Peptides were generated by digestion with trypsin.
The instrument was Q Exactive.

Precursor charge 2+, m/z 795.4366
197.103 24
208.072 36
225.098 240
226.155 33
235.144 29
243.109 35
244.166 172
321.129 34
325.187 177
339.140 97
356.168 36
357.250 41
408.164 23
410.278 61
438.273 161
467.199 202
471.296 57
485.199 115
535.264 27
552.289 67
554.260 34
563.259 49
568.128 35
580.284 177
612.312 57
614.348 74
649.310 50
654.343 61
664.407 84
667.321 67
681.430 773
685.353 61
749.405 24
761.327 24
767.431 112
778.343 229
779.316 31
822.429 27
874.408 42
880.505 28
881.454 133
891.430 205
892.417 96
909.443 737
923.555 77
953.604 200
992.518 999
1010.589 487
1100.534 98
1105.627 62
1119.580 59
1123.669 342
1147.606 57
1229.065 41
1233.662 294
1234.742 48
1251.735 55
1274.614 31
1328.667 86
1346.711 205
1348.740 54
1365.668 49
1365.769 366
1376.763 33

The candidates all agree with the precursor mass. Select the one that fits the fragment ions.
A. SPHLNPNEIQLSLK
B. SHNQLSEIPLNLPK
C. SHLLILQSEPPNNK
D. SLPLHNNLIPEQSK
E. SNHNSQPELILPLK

Selected: B, SHNQLSEIPLNLPK. Matched fragment ions of the b and y series: 0 for A, 17 for B, 2 for C, 0 for D and 3 for E.

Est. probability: 99%
Fragment annotation: 244.166 y2, 357.250 y3, 471.296 y4, 681.430 y6, 923.555 y8, 1010.589 y9, 1123.669 y10, 1251.735 y11, 1365.769 y12, 225.098 b2, 339.140 b3, 467.199 b4, 580.284 b5, 667.321 b6, 909.443 b8, 1119.580 b10, 1346.711 b12, 226.155 y2-H2O, 664.407 y6-NH3, 1348.740 y12-NH3, 321.129 b3-H2O, 563.259 b5-NH3, 649.310 b6-H2O, 778.343 b7-H2O, 891.430 b8-H2O, 892.417 b8-NH3, 197.103 a2, 552.289 a5, 881.454 a8, 243.109 int(NQ), 325.187 int(PLN), 438.273 int(IPLN)